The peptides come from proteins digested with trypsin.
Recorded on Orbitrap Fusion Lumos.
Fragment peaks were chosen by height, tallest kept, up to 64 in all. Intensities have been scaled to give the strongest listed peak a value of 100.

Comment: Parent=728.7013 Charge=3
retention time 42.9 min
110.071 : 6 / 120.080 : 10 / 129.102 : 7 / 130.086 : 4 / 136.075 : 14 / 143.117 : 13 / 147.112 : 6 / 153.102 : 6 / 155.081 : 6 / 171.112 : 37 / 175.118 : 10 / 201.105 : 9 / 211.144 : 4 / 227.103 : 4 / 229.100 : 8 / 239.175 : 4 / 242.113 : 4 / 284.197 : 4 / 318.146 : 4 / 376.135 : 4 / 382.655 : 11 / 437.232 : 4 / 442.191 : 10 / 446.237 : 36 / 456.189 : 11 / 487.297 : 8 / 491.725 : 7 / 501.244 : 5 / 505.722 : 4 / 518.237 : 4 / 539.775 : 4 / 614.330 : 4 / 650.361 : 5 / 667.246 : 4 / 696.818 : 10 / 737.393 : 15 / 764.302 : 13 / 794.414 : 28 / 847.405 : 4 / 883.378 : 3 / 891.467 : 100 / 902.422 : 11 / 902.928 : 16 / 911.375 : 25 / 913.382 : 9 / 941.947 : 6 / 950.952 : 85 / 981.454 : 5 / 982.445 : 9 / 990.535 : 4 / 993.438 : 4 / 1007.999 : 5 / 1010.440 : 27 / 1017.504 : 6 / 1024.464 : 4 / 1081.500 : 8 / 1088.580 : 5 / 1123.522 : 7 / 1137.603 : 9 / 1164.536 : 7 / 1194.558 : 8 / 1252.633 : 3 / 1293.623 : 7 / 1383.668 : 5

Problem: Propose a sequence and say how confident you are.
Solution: VALPPGEHMDFVPGSYAQIR
ID confidence: 99%
Also possible: n/a

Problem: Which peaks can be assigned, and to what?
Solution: imm(H) (110.071) | imm(F) (120.080) | imm(Y) (136.075) | a2 (143.117) | b2-18 (153.102) | int(PG) (155.081) | b2 (171.112) | y1 (175.118) | int(LP) (211.144) | int(PGS) (242.113) | b3 (284.197) | y8-18(2+) (437.232) | y8(2+) (446.237) | y4 (487.297) | int(PPGEH) (518.237) | y5 (650.361) | int(PGEHMD) (667.246) | y6 (737.393) | y7 (794.414) | y8 (891.467) | y16(2+) (902.422) | y16(2+) M+1 (902.928) | y17-18(2+) (941.947) | y17(2+) (950.952) | y9 (990.535) | y10 (1137.603) | b11 (1194.558) | y11 (1252.633) | b12 (1293.623) | y12 (1383.668)

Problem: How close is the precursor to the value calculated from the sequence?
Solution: Taking 728.7017 as the calculated m/z, the error equals -0.6 ppm.

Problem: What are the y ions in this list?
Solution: y1, y4, y5, y6, y7, y8, y9, y10, y11, y12, y16 and y17.

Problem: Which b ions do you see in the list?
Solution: b2, b3, b11 and b12.

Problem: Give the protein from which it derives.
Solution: Na(+)-translocating NADH-quinone reductase subunit F (nqrF, A0A2A6EE71), residues 151 to 170.